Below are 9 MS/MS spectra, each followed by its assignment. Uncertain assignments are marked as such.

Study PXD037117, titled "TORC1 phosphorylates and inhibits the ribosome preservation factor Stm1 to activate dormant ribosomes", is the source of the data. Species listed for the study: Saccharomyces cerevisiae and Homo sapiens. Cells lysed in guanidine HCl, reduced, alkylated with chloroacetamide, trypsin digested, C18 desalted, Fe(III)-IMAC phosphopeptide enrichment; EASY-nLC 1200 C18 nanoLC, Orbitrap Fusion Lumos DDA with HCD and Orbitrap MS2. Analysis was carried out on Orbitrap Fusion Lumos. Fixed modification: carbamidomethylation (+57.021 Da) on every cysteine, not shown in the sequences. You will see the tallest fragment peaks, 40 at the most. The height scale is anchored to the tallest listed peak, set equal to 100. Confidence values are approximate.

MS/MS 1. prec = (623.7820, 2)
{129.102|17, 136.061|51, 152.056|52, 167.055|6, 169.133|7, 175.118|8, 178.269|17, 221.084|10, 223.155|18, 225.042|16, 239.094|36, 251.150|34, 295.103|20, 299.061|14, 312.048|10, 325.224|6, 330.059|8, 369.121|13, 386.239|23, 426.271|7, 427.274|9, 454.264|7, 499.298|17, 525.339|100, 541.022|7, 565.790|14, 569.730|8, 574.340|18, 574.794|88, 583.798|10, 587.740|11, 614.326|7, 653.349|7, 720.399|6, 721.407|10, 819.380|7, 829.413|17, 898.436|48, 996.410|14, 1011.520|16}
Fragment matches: 175.118 (y1) | 223.155 (a2) | 251.150 (b2) | 499.298 (y4) | 574.794 (precursor-H3PO4++) | 829.413 (y7) | 898.436 (y8-H3PO4) | 996.410 (y8) | 1011.520 (y9-H3PO4)
Match: HLS[Phospho]SNEPQVR
Assignment confidence: 95%
Close rivals: HLSS[Phospho]NEPQVR 5%
The site of the modification is ambiguous.
Residues whose order the peaks leave open: H1-L2, S4-E6, P7-V9

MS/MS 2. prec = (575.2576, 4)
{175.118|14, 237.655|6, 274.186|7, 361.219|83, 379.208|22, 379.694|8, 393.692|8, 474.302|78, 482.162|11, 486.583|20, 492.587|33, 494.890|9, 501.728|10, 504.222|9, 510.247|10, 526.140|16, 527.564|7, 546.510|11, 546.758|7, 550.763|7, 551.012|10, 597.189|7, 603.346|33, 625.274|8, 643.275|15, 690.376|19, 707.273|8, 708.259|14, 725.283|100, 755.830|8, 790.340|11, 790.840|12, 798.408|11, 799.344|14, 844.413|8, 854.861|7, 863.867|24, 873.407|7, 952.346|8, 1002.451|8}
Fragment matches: nothing assigned
Match: unidentified

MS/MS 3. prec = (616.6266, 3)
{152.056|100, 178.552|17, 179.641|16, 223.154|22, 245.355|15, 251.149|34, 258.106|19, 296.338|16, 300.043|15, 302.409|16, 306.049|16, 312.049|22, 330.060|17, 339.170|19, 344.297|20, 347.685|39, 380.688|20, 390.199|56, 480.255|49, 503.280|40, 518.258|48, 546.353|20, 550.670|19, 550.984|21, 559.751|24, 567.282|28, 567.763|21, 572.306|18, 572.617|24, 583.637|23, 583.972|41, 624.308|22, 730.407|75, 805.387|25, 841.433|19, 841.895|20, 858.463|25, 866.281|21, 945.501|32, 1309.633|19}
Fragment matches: 223.154 (a2) | 251.149 (b2) | 339.170 (b7-H3PO4++) | 390.199 (y3) | 480.255 (b5) | 503.280 (y4) | 567.763 (b11-H3PO4++) | 583.972 (precursor-H3PO4+++) | 624.308 (b12-H3PO4++) | 730.407 (y6) | 805.387 (b8-H3PO4) | 841.433 (y7-NH3) | 858.463 (y7) | 945.501 (y8)
Match: HISAAQS[Phospho]QSQNLINEK
Assignment confidence: 95%
Residues whose order the peaks leave open: H1-I2, S3-A5, Q6-Q8, N11-L12, N14-K16

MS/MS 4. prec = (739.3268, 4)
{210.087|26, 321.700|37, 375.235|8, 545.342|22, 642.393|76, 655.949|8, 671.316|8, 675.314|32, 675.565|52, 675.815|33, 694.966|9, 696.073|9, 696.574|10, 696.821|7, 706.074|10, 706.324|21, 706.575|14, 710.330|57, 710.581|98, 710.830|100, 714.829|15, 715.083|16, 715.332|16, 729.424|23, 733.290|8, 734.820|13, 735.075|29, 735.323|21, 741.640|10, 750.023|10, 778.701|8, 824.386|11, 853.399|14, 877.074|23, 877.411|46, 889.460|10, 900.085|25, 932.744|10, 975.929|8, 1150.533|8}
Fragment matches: nothing assigned
Match: not identified

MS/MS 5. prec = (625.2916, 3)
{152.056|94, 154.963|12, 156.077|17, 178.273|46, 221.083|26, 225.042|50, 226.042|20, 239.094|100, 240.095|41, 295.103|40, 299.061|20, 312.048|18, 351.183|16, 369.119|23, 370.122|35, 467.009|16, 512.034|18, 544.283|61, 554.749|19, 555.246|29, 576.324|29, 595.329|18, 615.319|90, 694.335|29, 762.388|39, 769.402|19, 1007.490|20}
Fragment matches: nothing assigned
Match: no reliable match

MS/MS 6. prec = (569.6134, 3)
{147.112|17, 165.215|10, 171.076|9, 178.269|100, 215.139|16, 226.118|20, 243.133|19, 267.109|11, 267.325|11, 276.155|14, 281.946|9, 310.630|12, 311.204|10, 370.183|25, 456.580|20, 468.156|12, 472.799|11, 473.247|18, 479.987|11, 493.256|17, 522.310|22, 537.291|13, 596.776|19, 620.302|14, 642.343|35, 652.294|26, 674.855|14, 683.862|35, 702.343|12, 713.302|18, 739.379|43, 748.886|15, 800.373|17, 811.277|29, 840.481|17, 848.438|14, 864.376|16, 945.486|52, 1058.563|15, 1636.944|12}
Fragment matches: 147.112 (y1) | 215.139 (a2) | 243.133 (b2) | 276.155 (y2) | 473.247 (y8++) | 642.343 (y11++) | 683.862 (y12-H3PO4++) | 848.438 (y7) | 945.486 (y8) | 1058.563 (y9)
Match: IET[Phospho]PQLPTEKDVEK
Assignment confidence: 99%
Residues whose order the peaks leave open: I1-E2, P4-Q5, T8-V12

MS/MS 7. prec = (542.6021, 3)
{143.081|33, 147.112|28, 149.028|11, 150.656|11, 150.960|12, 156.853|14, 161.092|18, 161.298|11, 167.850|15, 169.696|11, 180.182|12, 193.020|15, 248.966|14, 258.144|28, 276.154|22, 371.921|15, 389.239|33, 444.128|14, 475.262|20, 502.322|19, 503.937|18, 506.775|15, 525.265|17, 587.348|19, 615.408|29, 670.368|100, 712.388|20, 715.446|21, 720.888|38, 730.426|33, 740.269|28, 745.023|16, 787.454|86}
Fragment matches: 147.112 (y1) | 161.092 (a2) | 258.144 (y2-H2O) | 276.154 (y2) | 389.239 (y3) | 502.322 (y4) | 615.408 (y5) | 670.368 (y12-H3PO4++) | 720.888 (y13-H3PO4++) | 730.426 (y6) | 740.269 (b6) | 787.454 (y7)
Match: STS[Phospho]NRNVGDLLLEK
Assignment confidence: 90%
Residues whose order the peaks leave open: S1-N6

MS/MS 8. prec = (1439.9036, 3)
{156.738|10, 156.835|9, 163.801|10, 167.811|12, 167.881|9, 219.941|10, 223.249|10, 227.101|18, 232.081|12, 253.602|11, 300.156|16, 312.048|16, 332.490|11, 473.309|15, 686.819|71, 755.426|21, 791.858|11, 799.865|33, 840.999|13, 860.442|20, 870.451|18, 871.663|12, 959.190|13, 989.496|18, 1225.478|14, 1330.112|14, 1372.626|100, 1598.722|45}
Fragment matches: nothing assigned
Match: unidentified

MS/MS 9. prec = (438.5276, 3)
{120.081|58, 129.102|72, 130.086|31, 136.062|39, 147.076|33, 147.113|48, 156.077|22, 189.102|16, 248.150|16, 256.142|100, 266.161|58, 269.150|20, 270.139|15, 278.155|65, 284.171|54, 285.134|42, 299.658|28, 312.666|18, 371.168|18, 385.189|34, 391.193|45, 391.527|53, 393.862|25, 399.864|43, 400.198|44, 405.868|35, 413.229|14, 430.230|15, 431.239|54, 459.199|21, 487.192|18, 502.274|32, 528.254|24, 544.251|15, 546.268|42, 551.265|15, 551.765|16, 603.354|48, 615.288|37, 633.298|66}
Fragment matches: 120.081 (imm F) | 129.102 (y1-H2O) | 130.086 (y1-NH3) | 147.113 (y1) | 248.150 (b2-H2O) | 266.161 (b2) | 284.171 (y2) | 405.868 (precursor-H3PO4+++) | 413.229 (y3-H2O) | 431.239 (y3) | 487.192 (int SDFH) | 528.254 (y4-H2O) | 546.268 (y4) | 615.288 (y5-H2O) | 633.298 (y5)
Match: HKTS[Phospho]FSDFHK
Assignment confidence: 70%
Close rivals: HKT[Phospho]SFSDFHK 20%
The site of the modification is ambiguous.